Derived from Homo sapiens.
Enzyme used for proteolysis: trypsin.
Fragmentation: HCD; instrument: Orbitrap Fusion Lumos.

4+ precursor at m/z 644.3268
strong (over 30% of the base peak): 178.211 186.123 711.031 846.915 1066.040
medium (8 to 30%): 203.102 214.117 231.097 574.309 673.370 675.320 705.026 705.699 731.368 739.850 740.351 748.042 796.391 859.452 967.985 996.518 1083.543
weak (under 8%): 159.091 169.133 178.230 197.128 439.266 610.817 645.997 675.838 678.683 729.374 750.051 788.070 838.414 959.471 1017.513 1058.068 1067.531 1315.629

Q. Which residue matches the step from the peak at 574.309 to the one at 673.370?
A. The observed gap, 99.061, agrees with the residue mass of valine (V), 99.068.

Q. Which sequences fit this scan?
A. NVTEPVK[+114.0429]TLEEHSHWVWNVR (secure)

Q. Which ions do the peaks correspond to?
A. 711.031 [y16+++], 186.123 [a2], 1066.040 [y16++], 846.915 [y13++], 859.452 [y6], 967.985 [y14++], 203.102 [internal-TE-CO], 740.351 [y11++ 13C], 739.850 [y11++], 574.309 [y4], 673.370 [y5], 996.518 [y7], 214.117 [b2], 231.097 [internal-TE], 796.391 [y12++], 1083.543 [y8], 675.320 [y10++], 439.266 [internal-PVK[+114.0429]], 1017.513 [y15++], 197.128 [internal-PV], 159.091 [imm(W)], 169.133 [internal-PV-CO], 610.817 [y9++], 678.683 [y15+++], 959.471 [y14-NH3++], 838.414 [y13-NH3++]

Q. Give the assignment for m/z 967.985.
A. m/z 967.985 is y14++: the last 14 residues (KTLEEHSHWVWNVR), charge 2+.